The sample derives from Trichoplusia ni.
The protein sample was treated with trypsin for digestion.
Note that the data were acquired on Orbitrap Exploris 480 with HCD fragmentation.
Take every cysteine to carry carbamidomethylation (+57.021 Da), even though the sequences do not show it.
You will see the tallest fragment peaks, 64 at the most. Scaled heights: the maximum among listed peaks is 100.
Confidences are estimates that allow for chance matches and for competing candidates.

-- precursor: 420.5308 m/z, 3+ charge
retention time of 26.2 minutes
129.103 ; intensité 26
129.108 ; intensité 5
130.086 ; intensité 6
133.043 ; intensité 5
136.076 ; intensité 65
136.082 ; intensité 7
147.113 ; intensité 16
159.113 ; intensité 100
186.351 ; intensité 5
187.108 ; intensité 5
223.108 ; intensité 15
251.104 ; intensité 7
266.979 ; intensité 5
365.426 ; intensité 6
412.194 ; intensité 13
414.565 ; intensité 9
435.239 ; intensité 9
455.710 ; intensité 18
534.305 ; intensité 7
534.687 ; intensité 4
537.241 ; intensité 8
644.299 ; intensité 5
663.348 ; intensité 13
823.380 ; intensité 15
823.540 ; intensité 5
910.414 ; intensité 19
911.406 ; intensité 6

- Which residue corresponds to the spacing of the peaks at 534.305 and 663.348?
  Gap of 129.043 observed, consistent with residue mass 129.043 for glutamate (E).

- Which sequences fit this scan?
  SVYSCEVCKK
Reliability: firm, 99%

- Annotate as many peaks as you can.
  y1-H2O 129.103
y1-NH3 130.086
immonium C(cam) 133.043
immonium Y 136.076
y1 147.113
a2 159.113
b2 187.108
internal YS-CO 223.108
internal YS 251.104
y6^2+ 412.194
y3 435.239
y7^2+ 455.710
y4 534.305
y8^2+ 537.241
y5 663.348
y6 823.380
y7 910.414

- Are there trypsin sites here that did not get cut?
  The enzyme failed to cut after K9, giving a count of 1.

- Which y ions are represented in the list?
  y1, y3, y4, y5, y6, y7 and y8.

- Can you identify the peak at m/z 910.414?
  m/z 910.414 represents y7, namely the last 7 residues (SCEVCKK), charge 1+.

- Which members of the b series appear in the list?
  b2.